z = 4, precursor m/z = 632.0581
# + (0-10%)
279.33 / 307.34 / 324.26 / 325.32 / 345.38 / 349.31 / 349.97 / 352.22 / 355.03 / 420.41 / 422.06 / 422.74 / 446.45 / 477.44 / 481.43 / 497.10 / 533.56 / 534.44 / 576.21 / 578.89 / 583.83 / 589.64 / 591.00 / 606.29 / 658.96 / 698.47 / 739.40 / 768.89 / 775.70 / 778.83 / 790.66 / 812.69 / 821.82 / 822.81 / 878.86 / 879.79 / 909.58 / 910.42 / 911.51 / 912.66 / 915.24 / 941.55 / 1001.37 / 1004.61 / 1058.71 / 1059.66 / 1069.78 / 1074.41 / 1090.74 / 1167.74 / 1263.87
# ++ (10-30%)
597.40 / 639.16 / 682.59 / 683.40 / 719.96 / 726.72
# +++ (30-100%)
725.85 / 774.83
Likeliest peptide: (cam)-FFEARPEDVNPPKEDYGSSKR (prob. 80%) / FFE(cam)ARPEDVNPPKEDYGSSKR (prob. 5%) / another sequence or form (prob. 15%)
The fragments leave the site open.
Protein: SH3 and PX domain-containing protein 2A (SH3PXD2A, Q5TCZ1); Protein positions: 120-140; Protein's organism: Homo sapiens
Annotated peaks for the leading candidate: 774.83 y20³⁺, 682.59 y18³⁺, 324.26 a2, 583.83 y10²⁺, 941.55 y8, 422.06 y11³⁺, 915.24 b15²⁺, 349.31 y6²⁺, 909.58 y16²⁺, 477.44 y4

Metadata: Origin (species): Homo sapiens. Sample details: strain: MDA-MB-231; material: cells; extract: avidin pulldown of biotinylated proteins. Proteolytic enzyme: trypsin. Run on LTQ Orbitrap Velos. The fragment scans are low resolution (about ±0.5 m/z).